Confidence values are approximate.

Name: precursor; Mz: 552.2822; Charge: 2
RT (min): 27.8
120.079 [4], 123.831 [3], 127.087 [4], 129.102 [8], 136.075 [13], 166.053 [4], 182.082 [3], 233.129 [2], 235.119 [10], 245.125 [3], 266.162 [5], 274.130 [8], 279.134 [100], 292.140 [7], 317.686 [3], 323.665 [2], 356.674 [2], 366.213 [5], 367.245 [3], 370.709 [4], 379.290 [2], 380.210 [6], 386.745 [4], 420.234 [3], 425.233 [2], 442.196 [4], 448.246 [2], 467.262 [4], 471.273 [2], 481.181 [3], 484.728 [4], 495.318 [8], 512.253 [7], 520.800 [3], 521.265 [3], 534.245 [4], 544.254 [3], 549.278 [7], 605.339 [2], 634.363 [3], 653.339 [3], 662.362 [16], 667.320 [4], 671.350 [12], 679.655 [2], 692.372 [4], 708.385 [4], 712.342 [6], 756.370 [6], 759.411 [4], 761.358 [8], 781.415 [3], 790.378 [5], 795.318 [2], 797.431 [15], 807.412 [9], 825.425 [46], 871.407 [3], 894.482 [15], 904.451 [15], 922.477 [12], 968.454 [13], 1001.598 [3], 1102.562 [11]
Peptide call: GPHKEIYPY
Conf.: secure
Modified residues: none | Calculated monoisotopic mass: 1102.5447 Da | Error: +4.6 ppm | Explained intensity: 57% | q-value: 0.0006 | Protein: Cytochrome c oxidase subunit 5A, mitochondrial (COX5A, P20674) | Residues: 117-125 | Observed mass: 1102.550 Da
Fragment ions: {"127.087": "a2", "136.075": "Y immonium", "182.082": "y1", "235.119": "internal PH", "266.162": "internal HK", "274.130": "b3-18", "279.134": "y2", "292.140": "b3", "420.234": "b4", "442.196": "y3", "549.278": "b5", "605.339": "internal PHKEI", "634.363": "a6", "662.362": "b6", "797.431": "a7", "807.412": "b7-18", "825.425": "b7", "894.482": "a8", "922.477": "b8"}

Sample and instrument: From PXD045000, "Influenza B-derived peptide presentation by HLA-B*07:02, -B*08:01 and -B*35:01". Sample origin: Homo sapiens. Experimental condition: strain: C1R.B*35:01; material: B-lymphoblastoid cells; genotype: transfected with HLA-B*35:01; treatment: uninfected; extract: HLA class I peptides immunopurified with W6/32 antibody; fraction: pool 3. The peptides went into the measurement without being digested by a protease. These spectra were measured on Q Exactive.